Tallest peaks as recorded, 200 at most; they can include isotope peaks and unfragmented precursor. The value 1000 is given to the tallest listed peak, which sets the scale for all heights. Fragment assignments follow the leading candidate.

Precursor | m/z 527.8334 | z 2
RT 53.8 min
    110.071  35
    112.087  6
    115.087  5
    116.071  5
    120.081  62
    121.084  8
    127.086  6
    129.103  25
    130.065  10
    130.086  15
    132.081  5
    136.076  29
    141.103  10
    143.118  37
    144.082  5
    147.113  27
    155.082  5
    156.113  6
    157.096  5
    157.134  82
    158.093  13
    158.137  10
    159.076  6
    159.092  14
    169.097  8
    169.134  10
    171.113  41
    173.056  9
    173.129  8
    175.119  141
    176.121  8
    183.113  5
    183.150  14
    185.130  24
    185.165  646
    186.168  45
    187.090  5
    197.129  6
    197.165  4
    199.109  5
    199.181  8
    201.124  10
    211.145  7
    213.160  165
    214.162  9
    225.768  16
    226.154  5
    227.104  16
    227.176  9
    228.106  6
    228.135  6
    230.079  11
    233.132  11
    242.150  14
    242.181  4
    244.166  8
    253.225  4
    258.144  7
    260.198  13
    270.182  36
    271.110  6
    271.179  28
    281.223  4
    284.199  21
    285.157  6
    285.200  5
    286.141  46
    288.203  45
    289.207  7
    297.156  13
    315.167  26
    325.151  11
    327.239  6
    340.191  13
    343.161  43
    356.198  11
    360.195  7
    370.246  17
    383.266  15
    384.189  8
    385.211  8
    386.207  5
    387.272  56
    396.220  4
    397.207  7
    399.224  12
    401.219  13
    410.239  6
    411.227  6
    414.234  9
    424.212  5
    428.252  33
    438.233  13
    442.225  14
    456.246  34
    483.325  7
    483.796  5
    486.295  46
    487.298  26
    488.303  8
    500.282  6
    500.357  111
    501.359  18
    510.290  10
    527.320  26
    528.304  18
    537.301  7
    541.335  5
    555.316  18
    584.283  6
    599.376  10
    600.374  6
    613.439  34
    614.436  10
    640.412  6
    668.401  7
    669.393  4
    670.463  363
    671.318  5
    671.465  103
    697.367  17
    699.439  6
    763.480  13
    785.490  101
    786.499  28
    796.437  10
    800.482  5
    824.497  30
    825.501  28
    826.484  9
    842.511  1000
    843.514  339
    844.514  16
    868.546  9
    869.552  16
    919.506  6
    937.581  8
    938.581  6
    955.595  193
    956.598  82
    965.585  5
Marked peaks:
  175.12 y1 +R
  288.20 y2 +L
  387.27 y3 +V
  500.36 y4 +L
  613.44 y5 +L
  670.46 y6 +G
  785.49 y7 +D
  842.51 y8 +G
  955.60 y9 +L
  213.16 b2 +VL
  270.18 b3 +G
  385.21 b4 +D
  555.32 b6 +GL
  668.40 b7 +L
  158.09 y1-NH3
  271.18 y2-NH3
  370.25 y3-NH3
  824.50 y8-H2O
  937.58 y9-H2O
  537.30 b6-H2O
  185.17 a2
  527.32 a6
  143.12 internal LG-CO
  171.11 internal LG
  173.06 internal GD
  199.18 internal LL-CO
  227.18 internal LL
  230.08 internal GDG
  284.20 internal GLL
  286.14 internal LGD
  343.16 internal LGDG
  383.27 internal GLLV
  399.22 internal DGLL
  112.09 imm(R-NH3)
  176.12 y1 isotope
  186.17 a2 isotope
  214.16 b2 isotope
  285.20 internal GLL isotope
  289.21 y2 isotope
  501.36 y4 isotope
  671.47 y6 isotope
  786.50 y7 isotope
  825.50 y8-H2O isotope
  843.51 y8 isotope
  844.51 y8 2nd isotope
  938.58 y9-H2O isotope
  956.60 y9 isotope
Shortlist:
  VLGDGLLVLR - firm
Formula: C48H87N13O13
Mass error: -2.3 ppm
Bond coverage: 9 of 9
Precursor neutral mass: 1053.652 Da
Order taken from the database: none

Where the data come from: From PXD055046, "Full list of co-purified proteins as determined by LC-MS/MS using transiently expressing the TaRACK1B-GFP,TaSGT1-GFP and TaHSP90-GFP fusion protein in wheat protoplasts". Sample from Triticum aestivum. The sample: material: protoplasts; genotype: transient expression of TaSGT1-GFP; treatment: bait TaSGT1-GFP; time: 16 h after transfection; extract: immunoprecipitation eluate. Digestion protease: trypsin. Note that fragmentation was by HCD.